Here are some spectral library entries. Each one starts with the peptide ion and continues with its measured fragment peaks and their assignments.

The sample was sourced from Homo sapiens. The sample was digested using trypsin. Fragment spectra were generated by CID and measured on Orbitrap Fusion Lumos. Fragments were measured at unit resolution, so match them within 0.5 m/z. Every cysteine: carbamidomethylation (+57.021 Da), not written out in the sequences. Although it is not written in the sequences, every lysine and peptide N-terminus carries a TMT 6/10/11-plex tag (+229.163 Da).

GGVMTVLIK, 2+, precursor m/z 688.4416
moz=230.1 I=196
moz=344.1 I=123 ion=b(2)
moz=345.2 I=177
moz=376.3 I=721 ion=y(1)
moz=415.3 I=209 ion=a(3)
moz=443.2 I=347 ion=b(3)
moz=488.3 I=166
moz=489.4 I=467 ion=y(2)
moz=559.3 I=648
moz=574.3 I=366 ion=b(4)
moz=596.8 I=114
moz=602.4 I=547 ion=y(3)
moz=644.5 I=143
moz=660.3 I=1000
moz=666.5 I=249
moz=670.4 I=355
moz=672.7 I=124
moz=673.9 I=112
moz=675.4 I=306 ion=b(5)
moz=676.5 I=165 ion=b(5) 13C
moz=679.5 I=399 ion=prec-H2O(2+)
moz=701.5 I=227 ion=y(4)
moz=738.1 I=122
moz=756.4 I=114 ion=b(6)-H2O
moz=774.4 I=421 ion=b(6)
moz=802.5 I=410 ion=y(5)
moz=803.5 I=188 ion=y(5) 13C
moz=844.6 I=120
moz=887.4 I=650 ion=b(7)
moz=933.5 I=423 ion=y(6)
moz=953.1 I=141
moz=954.0 I=238
moz=1000.6 I=514 ion=b(8)
moz=1031.5 I=327
moz=1146.7 I=226
moz=1217.7 I=302
moz=1218.7 I=380
moz=1219.6 I=187
moz=1220.7 I=302
moz=1221.7 I=299
Chance of being right: 0.99